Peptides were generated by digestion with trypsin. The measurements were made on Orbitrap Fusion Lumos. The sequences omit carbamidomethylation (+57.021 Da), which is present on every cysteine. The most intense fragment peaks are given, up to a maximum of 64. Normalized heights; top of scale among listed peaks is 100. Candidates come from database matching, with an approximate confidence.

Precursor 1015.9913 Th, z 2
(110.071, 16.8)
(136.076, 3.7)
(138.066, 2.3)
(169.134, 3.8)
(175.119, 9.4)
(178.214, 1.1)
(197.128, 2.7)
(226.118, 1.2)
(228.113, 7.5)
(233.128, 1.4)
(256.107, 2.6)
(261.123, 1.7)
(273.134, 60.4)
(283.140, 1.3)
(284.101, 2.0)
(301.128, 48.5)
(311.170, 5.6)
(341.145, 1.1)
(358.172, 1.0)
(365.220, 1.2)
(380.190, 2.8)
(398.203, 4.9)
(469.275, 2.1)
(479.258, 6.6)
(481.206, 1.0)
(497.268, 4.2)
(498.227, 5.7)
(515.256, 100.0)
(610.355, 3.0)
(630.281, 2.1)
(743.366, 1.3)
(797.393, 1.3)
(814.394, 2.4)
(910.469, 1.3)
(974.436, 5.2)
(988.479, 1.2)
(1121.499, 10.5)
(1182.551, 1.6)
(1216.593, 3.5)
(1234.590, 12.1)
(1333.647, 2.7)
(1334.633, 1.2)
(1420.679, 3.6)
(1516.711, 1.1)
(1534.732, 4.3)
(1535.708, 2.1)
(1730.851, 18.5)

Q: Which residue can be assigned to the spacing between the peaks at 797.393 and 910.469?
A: A gap of 113.076 fits leucine or isoleucine (L/I), residue mass 113.084.

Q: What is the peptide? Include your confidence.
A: HYPVNSVIFCALDPQDR (high, 99%)

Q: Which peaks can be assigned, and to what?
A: {"175.119": "y1", "515.256": "y4", "630.281": "y5", "743.366": "y6", "814.394": "y7", "974.436": "y8", "1121.499": "y9", "1234.590": "y10", "1333.647": "y11", "1420.679": "y12", "1534.732": "y13", "1730.851": "y15", "301.128": "b2", "797.393": "b7", "910.469": "b8", "1516.711": "b13", "498.227": "y4-NH3", "1216.593": "y10-H2O", "273.134": "a2", "169.134": "PV-CO internal", "197.128": "PV internal", "226.118": "PQ internal", "233.128": "YP-CO internal", "261.123": "YP internal", "311.170": "PVN internal", "341.145": "DPQ internal", "398.203": "PVNS internal", "497.268": "PVNSV internal", "610.355": "PVNSVI internal", "110.071": "imm(H)", "136.076": "imm(Y)"}

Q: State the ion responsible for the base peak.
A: The peak at m/z 515.256 is the ion y4, which here means the last 4 residues (PQDR), charge 1+.

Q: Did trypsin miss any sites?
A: None.

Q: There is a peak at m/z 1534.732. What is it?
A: Peak m/z 1534.732 -> y13: the last 13 residues (NSVIFCALDPQDR), charge 1+.